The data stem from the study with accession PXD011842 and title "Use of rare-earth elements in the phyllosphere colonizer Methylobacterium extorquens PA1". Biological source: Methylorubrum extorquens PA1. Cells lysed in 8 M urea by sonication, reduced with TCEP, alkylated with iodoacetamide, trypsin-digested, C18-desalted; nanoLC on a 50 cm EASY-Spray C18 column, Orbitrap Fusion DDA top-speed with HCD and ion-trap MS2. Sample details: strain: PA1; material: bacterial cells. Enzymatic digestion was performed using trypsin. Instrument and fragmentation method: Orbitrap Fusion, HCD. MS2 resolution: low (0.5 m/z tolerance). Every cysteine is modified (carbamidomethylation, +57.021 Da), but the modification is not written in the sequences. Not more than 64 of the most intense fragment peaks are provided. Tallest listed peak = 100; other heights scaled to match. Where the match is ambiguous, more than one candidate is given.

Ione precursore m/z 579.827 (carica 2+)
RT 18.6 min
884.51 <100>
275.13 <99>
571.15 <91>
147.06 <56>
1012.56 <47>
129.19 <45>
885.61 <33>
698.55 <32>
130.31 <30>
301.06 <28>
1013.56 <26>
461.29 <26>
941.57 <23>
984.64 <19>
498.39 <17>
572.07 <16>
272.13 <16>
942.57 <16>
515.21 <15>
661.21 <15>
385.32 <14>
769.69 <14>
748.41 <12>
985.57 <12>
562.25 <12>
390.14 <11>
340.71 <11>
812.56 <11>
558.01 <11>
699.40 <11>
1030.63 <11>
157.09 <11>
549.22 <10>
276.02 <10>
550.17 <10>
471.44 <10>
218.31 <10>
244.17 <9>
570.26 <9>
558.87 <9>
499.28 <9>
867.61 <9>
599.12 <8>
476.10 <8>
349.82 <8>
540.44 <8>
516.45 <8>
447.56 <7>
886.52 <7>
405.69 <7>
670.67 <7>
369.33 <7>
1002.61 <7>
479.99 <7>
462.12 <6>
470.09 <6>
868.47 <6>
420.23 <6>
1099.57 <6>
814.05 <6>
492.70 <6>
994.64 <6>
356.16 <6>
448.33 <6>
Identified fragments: a1 = 129.19 | y1 = 147.06 | y2 = 218.31 | y3 = 275.13 | b6++ = 349.82 | b3 = 369.33 | b7++ = 385.32 | y4 = 390.14 | y5 = 461.29 | y5 isotope = 462.12 | b9++ = 471.44 | b4 = 498.39 | precursor-H2O++ = 571.15 | y7 = 661.21 | b6 = 698.55 | b6 isotope = 699.40 | b8-NH3 = 867.61 | b8-NH3 isotope = 868.47 | b8 = 884.51 | b8 isotope = 885.61 | b9 = 941.57 | b9 isotope = 942.57 | y10-H2O or a10 = 984.64 | b10-H2O = 994.64 | y10 = 1002.61 | b10 = 1012.56 | b10 isotope = 1013.56
Match: RVIETVADGAK
Conf.: very high
Molecular formula: C49H87N15O17
Calculated mass: 1157.6404 Da
Matched intensity: 66%
Bond coverage: 8 of 10
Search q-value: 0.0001